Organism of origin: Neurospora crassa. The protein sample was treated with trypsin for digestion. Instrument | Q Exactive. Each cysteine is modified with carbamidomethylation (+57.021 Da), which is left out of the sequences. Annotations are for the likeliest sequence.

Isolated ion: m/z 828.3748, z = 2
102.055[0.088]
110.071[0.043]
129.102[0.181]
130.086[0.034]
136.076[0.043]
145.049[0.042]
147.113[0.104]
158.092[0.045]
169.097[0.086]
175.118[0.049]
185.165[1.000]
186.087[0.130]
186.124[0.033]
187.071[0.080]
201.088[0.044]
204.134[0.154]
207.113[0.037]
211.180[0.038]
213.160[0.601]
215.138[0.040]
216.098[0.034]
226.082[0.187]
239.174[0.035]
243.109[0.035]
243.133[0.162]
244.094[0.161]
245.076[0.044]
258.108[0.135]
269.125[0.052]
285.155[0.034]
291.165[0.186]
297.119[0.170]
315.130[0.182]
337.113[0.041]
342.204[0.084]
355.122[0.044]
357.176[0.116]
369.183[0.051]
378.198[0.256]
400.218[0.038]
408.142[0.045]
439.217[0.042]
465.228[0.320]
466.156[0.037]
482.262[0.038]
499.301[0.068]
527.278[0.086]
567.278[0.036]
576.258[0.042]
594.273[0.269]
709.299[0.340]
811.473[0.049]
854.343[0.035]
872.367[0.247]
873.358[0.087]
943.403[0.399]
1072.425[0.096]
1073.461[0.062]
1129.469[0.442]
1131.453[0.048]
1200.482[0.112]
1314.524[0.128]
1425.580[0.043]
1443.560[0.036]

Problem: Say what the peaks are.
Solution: E immonium 102.055, y1-H2O 129.102, y1-NH3 130.086, Y immonium 136.076, y1 147.113, internal NA-CO 158.092, a2 185.165, internal NA 186.087, y2-H2O 186.124, internal GE 187.071, internal EA 201.088, y2 204.134, b2 213.160, internal LE-CO 215.138, internal EN-CO 216.098, internal EN-H2O 226.082, internal NAG 243.109, internal LE 243.133, internal EN 244.094, internal DE 245.076, internal AGE 258.108, y3 291.165, internal ENA-H2O 297.119, internal ENA 315.130, b3 342.204, internal LEN 357.176, y4 378.198, internal YDE 408.142, b4-NH3 439.217, y5 465.228, b5 527.278, b6-NH3 567.278, y6-H2O 576.258, y6 594.273, y7 709.299, y8-H2O 854.343, y8 872.367, y9 943.403, y10 1072.425, y11 1129.469, y12 1200.482, y13 1314.524, y14-H2O 1425.580, y14 1443.560

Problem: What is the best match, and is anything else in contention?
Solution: VLENAGEAYDESSSGK
Match confidence: 99%